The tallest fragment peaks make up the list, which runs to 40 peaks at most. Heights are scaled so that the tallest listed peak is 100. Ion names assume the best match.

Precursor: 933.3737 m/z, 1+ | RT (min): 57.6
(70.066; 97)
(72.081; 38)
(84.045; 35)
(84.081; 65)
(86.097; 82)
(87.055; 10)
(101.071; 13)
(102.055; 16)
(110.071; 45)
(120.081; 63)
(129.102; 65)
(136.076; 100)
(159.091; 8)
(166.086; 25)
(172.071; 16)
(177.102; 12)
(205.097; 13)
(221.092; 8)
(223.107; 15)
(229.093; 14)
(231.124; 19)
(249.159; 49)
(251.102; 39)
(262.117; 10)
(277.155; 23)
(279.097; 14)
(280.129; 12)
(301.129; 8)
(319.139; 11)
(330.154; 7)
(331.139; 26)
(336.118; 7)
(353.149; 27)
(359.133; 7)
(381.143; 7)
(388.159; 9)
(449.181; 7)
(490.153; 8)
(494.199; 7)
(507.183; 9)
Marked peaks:
166.086 → y1 +F
223.107 → y2 +G
280.129 → y3 +G
279.097 → b2 +DY
336.118 → b3 +G
507.183 → b5 +NG
205.097 → y2-H2O
262.117 → y3-H2O
490.153 → b5-NH3
251.102 → a2
229.093 → int(GNG)
319.139 → int(NGF)
87.055 → imm. N
120.081 → imm. F
136.076 → imm. Y
Candidate: DYGNGFGGF [secure, 99%]
Modified residues: none
Chemical formula: C43H52N10O14
Precursor mass error: -0.0 ppm
Share of listed intensity explained: 33%
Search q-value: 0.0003
Protein: Heterogeneous nuclear ribonucleoprotein A0 (HNRNPA0, Q13151)
Species: Homo sapiens
Neutral mass: 932.366 Da
Stretches of unproven order: D1-Y2, N4-G5

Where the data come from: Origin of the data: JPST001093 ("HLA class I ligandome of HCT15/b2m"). Sample source (organism): Homo sapiens. Enzyme: none (no digestion step). Analysis was carried out on Q Exactive.